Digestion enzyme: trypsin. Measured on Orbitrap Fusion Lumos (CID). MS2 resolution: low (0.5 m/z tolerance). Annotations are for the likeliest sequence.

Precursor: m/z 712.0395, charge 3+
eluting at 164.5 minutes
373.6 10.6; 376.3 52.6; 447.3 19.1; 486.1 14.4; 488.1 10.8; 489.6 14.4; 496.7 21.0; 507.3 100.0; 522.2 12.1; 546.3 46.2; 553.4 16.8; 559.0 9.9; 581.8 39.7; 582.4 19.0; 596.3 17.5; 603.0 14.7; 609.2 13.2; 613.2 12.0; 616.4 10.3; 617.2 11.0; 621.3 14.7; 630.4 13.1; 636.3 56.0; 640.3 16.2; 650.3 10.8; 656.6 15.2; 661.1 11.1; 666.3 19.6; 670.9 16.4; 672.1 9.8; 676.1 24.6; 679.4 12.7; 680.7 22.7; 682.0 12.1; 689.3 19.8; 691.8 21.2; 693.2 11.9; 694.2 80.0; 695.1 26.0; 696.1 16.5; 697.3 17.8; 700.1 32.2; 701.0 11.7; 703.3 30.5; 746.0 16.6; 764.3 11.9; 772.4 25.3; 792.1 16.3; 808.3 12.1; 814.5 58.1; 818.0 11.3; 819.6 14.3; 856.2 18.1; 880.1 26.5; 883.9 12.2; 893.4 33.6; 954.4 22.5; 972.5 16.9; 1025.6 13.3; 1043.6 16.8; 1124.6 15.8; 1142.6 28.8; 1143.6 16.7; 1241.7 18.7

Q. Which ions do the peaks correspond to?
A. y1 376.3, y5²⁺ 447.3, y6²⁺ 496.7, y2 507.3, b9²⁺ 522.2, y7²⁺ 546.3, y8²⁺ 581.8, b11²⁺ 621.3, y3 636.3, y10²⁺ 682.0, y11²⁺ 746.0, y4 764.3, b6 772.4, b14²⁺ 814.5, y12²⁺ 819.6, b15²⁺ 880.1, y5 893.4, b8 972.5, b9 1043.6, b10 1142.6, b10 13C 1143.6, b11 1241.7

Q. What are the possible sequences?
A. YSVFFQSLAVVEQEMK[TMT6plex]
Confidence: very high, 99%

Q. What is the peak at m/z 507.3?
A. The signal at m/z 507.3 corresponds to y2, namely the last 2 residues (MK), charge 1+.

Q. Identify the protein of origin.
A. 26S proteasome non-ATPase regulatory subunit 6 (PSMD6, Q15008), residues 268 to 283.

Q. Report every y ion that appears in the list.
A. y1, y2, y3, y4, y5, y6, y7, y8, y10, y11 and y12.